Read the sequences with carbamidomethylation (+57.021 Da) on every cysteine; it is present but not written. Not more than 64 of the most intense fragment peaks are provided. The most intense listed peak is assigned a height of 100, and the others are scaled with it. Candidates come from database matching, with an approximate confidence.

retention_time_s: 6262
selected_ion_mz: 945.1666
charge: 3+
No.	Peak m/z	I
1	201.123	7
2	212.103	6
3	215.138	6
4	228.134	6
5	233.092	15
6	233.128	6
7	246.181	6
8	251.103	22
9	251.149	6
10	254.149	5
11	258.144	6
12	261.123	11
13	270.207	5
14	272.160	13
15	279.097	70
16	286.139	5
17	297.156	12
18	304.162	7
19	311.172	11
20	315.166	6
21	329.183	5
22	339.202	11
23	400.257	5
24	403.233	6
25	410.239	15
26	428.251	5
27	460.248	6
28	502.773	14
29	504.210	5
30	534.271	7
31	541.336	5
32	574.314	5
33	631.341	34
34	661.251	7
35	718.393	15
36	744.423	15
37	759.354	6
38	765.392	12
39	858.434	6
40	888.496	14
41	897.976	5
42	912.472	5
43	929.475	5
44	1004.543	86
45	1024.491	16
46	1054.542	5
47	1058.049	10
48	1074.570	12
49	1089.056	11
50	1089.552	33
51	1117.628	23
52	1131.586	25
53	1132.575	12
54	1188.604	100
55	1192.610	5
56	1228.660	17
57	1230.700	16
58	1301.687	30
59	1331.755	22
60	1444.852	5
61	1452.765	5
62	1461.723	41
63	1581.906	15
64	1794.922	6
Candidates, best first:
#1 YDVGNENVVYVHLTLLPYIGAAGEVK (good)
Formula: C131H201N31O39 | Calculated mass: 2832.4698 Da | Precursor mass error: +2.9 ppm | Share of listed intensity explained: 39% | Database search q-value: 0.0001
Peaks accounted for: 246.18 y2 | 251.10 a2 | 279.10 b2 | 286.14 internal-GEV | 502.77 y10++ | 574.31 y6 | 631.34 y7 | 661.25 b6-NH3 | 744.42 y8 | 1004.54 y10 | 1117.63 y11 | 1192.61 b22-H2O++ | 1228.66 y23++ | 1230.70 y12 | 1331.76 y13 | 1444.85 y14 | 1581.91 y15

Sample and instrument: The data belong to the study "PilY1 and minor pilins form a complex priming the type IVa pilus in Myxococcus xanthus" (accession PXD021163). organism=Myxococcus xanthus DK 1622. Sample conditions: strain: DK1622 derivative. Enzyme: trypsin. MS used: Q Exactive.